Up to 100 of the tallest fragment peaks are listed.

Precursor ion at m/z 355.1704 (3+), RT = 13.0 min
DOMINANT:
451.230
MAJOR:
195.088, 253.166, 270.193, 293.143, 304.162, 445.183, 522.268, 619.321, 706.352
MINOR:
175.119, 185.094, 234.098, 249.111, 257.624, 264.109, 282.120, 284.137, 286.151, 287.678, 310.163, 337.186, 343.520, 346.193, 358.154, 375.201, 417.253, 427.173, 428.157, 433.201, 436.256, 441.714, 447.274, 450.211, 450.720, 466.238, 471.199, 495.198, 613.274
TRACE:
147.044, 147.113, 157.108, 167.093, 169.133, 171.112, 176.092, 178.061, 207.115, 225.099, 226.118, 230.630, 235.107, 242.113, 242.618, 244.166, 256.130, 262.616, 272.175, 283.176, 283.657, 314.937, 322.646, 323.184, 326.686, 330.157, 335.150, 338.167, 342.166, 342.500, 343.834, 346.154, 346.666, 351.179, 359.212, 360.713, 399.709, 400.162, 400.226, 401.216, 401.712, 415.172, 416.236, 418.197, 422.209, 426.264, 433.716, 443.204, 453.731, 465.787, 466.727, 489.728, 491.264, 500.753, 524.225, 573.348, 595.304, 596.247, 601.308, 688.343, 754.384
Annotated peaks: 157.108 -> y1-H2O+, 167.093 -> internal GH-CO, 175.119 -> y1+, 185.094 -> internal SP, 195.088 -> internal GH, 225.099 -> internal HS, 226.118 -> y3++, 256.130 -> internal SPA, 262.616 -> b5-H2O++, 264.109 -> internal GHS-H2O, 282.120 -> internal GHS, 286.151 -> y2-H2O+, 304.162 -> y2+, 310.163 -> y5++, 330.157 -> a3+, 358.154 -> b3+, 422.209 -> y7++, 427.173 -> b4-H2O+, 441.714 -> y8-H2O++, 445.183 -> b4+, 450.720 -> y8++, 451.230 -> y3+, 522.268 -> y4+, 524.225 -> b5-H2O+, 601.308 -> y5-H2O+, 613.274 -> b6+, 619.321 -> y5+, 688.343 -> y6-H2O+, 706.352 -> y6+
Hits:
1. YGHSPAFER (near certain)
Modifications: none; Chemical formula: C48H66N14O14; Calculated monoisotopic mass: 1062.4883 Da; Mass error: +1.0 ppm; Matched intensity: 54%; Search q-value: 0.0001; From protein: lipoate--protein ligase (TGME49_271820, S8EYM8); Location: 381-389; Measured neutral mass: 1062.489 Da; Order not fixed by the main ion series: none

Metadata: The sample was obtained from Toxoplasma gondii ME49. Recorded for this sample: extract: streptavidin enrichment of biotinylated proteins, in-gel tryptic digest. The peptides result from digestion with trypsin.